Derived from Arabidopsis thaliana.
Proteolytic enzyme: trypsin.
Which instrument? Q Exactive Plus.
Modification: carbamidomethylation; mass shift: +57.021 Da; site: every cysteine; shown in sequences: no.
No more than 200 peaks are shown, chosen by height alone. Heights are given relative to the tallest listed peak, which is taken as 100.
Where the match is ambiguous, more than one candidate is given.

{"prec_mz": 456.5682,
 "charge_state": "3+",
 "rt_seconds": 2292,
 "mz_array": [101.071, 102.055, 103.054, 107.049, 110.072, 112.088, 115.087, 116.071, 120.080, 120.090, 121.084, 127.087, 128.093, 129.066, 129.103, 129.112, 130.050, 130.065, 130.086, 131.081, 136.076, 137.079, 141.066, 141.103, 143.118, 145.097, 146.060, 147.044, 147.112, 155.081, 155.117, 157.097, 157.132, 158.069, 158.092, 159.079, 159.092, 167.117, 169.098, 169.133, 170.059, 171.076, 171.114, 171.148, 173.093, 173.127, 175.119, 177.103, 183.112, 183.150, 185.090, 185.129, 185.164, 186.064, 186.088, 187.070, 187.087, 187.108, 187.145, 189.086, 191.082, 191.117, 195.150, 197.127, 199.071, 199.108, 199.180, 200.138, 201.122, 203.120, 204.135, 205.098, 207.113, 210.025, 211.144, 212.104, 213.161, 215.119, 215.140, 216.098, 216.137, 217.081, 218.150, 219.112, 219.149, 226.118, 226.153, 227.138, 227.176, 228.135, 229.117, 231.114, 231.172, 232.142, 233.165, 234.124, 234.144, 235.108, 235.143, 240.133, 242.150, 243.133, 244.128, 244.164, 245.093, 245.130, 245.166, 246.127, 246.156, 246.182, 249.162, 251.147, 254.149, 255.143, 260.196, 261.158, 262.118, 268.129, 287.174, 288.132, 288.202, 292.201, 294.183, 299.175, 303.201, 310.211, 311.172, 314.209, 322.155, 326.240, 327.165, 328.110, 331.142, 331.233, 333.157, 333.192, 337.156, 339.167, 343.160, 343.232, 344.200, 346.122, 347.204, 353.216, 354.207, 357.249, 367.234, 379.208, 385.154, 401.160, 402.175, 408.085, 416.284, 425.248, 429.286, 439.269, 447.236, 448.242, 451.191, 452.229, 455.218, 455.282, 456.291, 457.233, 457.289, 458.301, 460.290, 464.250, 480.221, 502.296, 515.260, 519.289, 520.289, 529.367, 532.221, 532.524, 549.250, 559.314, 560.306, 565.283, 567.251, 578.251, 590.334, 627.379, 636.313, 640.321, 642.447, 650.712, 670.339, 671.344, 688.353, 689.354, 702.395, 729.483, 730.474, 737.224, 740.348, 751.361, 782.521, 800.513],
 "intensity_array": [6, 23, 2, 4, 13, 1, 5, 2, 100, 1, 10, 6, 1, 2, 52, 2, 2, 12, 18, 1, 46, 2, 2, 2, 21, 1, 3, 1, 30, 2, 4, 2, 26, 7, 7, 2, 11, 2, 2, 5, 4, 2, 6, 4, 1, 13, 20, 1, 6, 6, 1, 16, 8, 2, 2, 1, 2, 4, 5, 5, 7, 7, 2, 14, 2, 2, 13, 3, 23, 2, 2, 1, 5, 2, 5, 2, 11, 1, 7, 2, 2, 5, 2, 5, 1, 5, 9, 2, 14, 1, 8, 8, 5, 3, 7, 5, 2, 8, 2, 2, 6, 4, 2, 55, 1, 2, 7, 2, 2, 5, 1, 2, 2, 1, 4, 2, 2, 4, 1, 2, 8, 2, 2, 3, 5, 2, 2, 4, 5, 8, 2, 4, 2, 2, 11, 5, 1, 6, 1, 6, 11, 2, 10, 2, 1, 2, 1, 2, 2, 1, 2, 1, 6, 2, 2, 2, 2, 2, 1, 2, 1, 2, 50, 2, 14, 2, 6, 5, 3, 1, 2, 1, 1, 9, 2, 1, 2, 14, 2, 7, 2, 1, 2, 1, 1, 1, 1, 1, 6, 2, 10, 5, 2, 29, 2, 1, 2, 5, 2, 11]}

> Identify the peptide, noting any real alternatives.
FANFSIESEVPK - almost certain

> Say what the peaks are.
102.055 immonium E; 120.080 immonium F; 121.084 immonium F isotope; 129.103 y1-H2O; 130.086 y1-NH3; 147.112 y1; 191.117 a2; 219.112 b2; 226.153 y2-H2O; 227.138 y2-NH3; 244.164 y2; 245.166 y2 isotope; 328.110 internal-ESE-H2O; 333.157 b3; 343.232 y3; 346.122 internal-ESE; 452.229 a4; 480.221 b4; 549.250 b5-H2O; 559.314 y5; 567.251 b5; 670.339 y6-H2O; 671.344 y6-H2O isotope; 688.353 y6; 689.354 y6 isotope
Probable second peptide in the scan: LASIILGVK [z=2] - 185.129 b2; 246.182 y2; 303.201 y3; 416.284 y4; 529.367 y5; 729.483 y7